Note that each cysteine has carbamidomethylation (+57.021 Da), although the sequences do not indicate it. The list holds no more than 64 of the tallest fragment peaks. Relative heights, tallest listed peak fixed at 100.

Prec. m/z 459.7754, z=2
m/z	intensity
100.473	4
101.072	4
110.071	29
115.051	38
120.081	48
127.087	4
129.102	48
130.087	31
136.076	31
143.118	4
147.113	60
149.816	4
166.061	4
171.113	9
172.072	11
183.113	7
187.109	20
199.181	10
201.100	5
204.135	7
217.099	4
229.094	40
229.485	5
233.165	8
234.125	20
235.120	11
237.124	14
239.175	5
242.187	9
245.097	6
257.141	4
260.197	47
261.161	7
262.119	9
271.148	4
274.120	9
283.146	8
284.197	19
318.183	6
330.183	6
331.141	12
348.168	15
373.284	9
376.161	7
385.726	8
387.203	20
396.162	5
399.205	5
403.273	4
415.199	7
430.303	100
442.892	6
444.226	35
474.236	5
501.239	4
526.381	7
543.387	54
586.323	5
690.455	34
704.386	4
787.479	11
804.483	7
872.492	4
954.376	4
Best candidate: GGNFIGLLK, confident
Modified residues: none | Precursor mass error: +3.0 ppm | Bond coverage: 7 of 8 | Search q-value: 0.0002
Fragment ions: 147.113 = y1 +K; 260.197 = y2 +L; 373.284 = y3 +L; 430.303 = y4 +G; 543.387 = y5 +I; 690.455 = y6 +F; 115.051 = b2 +GG; 229.094 = b3 +N; 376.161 = b4 +F; 129.102 = y1-H2O; 130.087 = y1-NH3; 242.187 = y2-H2O; 787.479 = y7-NH3; 201.100 = a3; 348.168 = a4; 143.118 = int. IG-CO; 171.113 = int. IG; 172.072 = int. GN; 233.165 = int. FI-CO; 234.125 = int. NF-CO; 261.161 = int. FI; 262.119 = int. NF; 284.197 = int. IGL; 318.183 = int. FIG; 120.081 = F immonium

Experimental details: Sample details: organism: Plasmodium falciparum; strain: NF54; extract: streptavidin pull-down of biotinylated proteins; method: nanoLC-MS/MS Orbitrap Exploris 480 DDA positive mode. Proteolysis: trypsin. Fragmentation was done with HCD.